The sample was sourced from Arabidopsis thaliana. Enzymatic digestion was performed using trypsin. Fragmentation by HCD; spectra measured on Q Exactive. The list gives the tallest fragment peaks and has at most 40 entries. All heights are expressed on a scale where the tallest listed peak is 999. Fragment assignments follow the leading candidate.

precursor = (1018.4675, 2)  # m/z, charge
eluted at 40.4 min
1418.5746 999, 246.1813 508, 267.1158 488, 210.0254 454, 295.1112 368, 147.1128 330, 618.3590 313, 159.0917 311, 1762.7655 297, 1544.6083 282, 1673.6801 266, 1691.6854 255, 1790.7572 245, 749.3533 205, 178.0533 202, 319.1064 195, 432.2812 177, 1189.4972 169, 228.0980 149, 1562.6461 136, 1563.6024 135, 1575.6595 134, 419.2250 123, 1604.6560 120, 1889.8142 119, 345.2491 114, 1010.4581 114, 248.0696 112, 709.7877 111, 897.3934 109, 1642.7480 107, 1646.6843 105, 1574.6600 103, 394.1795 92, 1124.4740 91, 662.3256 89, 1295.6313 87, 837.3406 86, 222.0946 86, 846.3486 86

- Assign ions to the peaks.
  1418.5746 -> b11 | 246.1813 -> y2 | 267.1158 -> a2 | 295.1112 -> b2 | 147.1128 -> y1 | 618.3590 -> y5 | 159.0917 -> imm. W | 1762.7655 -> a14 | 1673.6801 -> b13-H2O | 1691.6854 -> b13 | 1790.7572 -> b14 | 432.2812 -> y4 | 1189.4972 -> b9 | 1604.6560 -> b12 | 1889.8142 -> b15 | 345.2491 -> y3 | 709.7877 -> b11++ | 897.3934 -> b7 | 1642.7480 -> y13 | 394.1795 -> b3 | 1295.6313 -> y10 | 837.3406 -> b13-H2O++ | 846.3486 -> b13++

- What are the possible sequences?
  MYVTMDRYENDWSVVK, 99%